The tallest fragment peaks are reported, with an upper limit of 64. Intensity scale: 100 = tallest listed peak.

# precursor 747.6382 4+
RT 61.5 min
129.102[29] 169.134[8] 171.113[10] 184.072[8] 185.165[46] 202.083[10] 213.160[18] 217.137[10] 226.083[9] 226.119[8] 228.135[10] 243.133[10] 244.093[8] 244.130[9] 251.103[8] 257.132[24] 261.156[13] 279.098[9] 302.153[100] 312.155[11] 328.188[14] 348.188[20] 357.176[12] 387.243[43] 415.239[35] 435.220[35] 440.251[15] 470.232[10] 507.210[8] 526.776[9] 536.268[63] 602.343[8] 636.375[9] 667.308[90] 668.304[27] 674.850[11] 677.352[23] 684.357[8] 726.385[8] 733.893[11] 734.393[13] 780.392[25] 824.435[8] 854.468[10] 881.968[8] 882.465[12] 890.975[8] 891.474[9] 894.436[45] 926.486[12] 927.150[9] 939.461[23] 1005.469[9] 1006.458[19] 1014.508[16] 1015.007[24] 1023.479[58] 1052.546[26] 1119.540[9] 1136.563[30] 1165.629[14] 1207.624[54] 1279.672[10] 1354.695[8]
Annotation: y2 +NK 261.156 | y3 +S 348.188 | y4 +S 435.220 | y5 +T 536.268 | y6 +M 667.308 | y7 +L 780.392 | y8 +N 894.436 | y9 +E 1023.479 | y10 +I 1136.563 | b2 +LG 171.113 | b3 +M 302.153 | b4 +L 415.239 | b7 +PVD 726.385 | b13++ 677.352 | b14++ +I 733.893 | b17++ +LNS 890.975 | b18++ +A 926.486 | y1-H2O 129.102 | y2-NH3 244.130 | y9-H2O 1005.469 | y9-NH3 1006.458 | y10-NH3 1119.540 | b17-H2O++ 881.968 | b17-NH3++ 882.465 | a4 387.243 | internal NS-H2O 184.072 | internal NS 202.083 | internal EN-H2O 226.083 | internal LN 228.135 | internal IE 243.133 | internal EN 244.093 | internal PVD 312.155 | internal IEN 357.176 | internal PVDK 440.251 | internal PVDKPV 636.375 | b14++ isotope 734.393 | b17++ isotope 891.474
Possible sequences:
- LGMLPVDKPVGMDILNSAIENLMTSSNK, 0.99
PTMs: none
Calculated mass: 2986.5178 Da
Precursor mass error: +2.0 ppm
Intensity explained: 66%
Bond coverage: 16 of 27
Protein: Amyloid beta precursor protein binding family B member 2 (APBB2, Q92870)
Species: Homo sapiens
Precursor neutral mass: 2986.524 Da
Residues the ladder does not order: L1-G2, P5-D7, K8-D13, L15-S17, N27-K28

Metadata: Sampled organism(s): Homo sapiens. Acquired with HCD fragmentation.